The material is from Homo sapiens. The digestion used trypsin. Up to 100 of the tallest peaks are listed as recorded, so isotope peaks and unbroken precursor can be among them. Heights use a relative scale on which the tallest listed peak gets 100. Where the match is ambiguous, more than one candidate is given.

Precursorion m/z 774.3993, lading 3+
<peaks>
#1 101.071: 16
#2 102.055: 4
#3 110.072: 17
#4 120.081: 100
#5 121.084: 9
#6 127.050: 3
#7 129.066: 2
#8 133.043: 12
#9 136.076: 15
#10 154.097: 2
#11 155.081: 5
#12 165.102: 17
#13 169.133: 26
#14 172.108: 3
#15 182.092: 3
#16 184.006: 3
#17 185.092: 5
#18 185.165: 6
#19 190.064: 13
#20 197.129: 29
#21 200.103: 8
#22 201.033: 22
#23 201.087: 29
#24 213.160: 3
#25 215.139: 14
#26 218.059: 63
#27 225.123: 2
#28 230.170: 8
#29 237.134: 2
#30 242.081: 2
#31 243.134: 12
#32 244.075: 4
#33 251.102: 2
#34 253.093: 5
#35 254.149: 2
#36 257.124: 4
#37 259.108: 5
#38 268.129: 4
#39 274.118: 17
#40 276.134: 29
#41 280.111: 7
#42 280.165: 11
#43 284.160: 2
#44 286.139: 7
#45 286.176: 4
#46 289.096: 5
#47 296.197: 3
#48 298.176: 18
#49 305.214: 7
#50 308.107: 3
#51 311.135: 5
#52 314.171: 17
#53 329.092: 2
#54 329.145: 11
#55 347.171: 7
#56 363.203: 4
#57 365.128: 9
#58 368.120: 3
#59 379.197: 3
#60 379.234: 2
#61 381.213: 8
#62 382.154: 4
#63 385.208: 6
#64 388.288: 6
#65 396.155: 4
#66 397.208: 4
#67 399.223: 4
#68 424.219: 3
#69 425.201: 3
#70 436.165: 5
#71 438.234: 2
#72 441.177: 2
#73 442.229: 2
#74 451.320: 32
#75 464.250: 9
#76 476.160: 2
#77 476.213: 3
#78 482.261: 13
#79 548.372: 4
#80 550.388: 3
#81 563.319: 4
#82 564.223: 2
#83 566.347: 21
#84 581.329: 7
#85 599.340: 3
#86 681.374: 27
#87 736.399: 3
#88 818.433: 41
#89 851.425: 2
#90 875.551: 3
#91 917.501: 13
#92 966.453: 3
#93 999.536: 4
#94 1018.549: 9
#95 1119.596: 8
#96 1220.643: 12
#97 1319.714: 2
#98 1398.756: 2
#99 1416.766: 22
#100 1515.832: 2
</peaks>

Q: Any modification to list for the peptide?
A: Modified: yes (carbamidomethylation on C2 and a TMTpro tag on K18).

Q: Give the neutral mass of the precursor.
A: Result 2320.176 Da; calc: (m/z − 1.00728) × 3.

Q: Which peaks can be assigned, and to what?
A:
- immonium Q, 101.071
- immonium E, 102.055
- immonium H, 110.072
- immonium F, 120.081
- immonium F M+1, 121.084
- immonium C(cam), 133.043
- VP-CO internal, 169.133
- QA-CO internal, 172.108
- IV-CO internal, 185.165
- a2, 190.064
- VP internal, 197.129
- QA internal, 200.103
- AE internal, 201.087
- IV internal, 213.160
- EI-CO internal, 215.139
- b2, 218.059
- EI-H2O internal, 225.123
- VH internal, 237.134
- EI internal, 243.134
- HD internal, 253.093
- FQ internal, 276.134
- C(cam)F-CO internal, 280.111
- PVT-H2O internal, 280.165
- VPV internal, 296.197
- PVT internal, 298.176
- cleaved tag, 305.214
- C(cam)F internal, 308.107
- QAE-H2O internal, 311.135
- AEI internal, 314.171
- QAE internal, 329.145
- FQA internal, 347.171
- b3, 365.128
- HDD internal, 368.120
- PVTT internal, 399.223
- C(cam)FQ internal, 436.165
- QAEI internal, 442.229
- y1, 451.320
- b4-NH3, 476.160
- FQAE internal, 476.213
- b5, 564.223
- y2, 566.347
- PVTTTV internal, 599.340
- y3, 681.374
- y4, 818.433
- y5, 917.501
- y6, 1018.549
- y7, 1119.596
- y8, 1220.643
- y9, 1319.714
- y10-H2O, 1398.756
- y10, 1416.766
- y11, 1515.832

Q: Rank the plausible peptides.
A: GC(cam)FQAEIVPVTTTVHDDK(tmtpro)
Assignment confidence: 99%

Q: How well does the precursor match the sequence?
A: Calculated m/z: 774.3971; error: +2.9 ppm.